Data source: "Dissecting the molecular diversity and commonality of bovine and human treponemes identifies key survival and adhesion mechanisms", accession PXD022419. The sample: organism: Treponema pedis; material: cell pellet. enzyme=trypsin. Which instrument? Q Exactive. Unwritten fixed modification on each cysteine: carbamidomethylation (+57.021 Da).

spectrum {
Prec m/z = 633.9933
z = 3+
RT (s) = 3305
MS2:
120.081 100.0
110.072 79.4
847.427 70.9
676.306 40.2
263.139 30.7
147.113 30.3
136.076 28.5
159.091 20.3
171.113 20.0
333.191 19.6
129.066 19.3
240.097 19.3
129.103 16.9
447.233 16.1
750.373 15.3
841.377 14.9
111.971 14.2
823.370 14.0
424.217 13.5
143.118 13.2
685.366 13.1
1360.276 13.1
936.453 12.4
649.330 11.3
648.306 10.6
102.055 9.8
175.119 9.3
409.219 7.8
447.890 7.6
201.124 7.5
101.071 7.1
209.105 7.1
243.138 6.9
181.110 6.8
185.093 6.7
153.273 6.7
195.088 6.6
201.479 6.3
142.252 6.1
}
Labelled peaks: {"147.11": "y1 +K", "333.19": "y2 +W", "447.23": "y3 +N", "649.33": "y5 +TT", "750.37": "y6 +T", "847.43": "y7 +P", "424.22": "y7^2+", "841.38": "b7", "129.10": "y1-H2O", "240.10": "b2-H2O", "676.31": "b6-H2O", "823.37": "b7-H2O", "936.45": "b8-H2O", "102.06": "a1", "101.07": "immonium Q", "110.07": "immonium H", "120.08": "immonium F", "159.09": "immonium W"}
Best match: EQDLAHFLVPTTTNWK
Chance of being right: 0.90
Matched intensity: 67%; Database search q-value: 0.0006; Residues the ladder does not order: E1-F7, L8-V9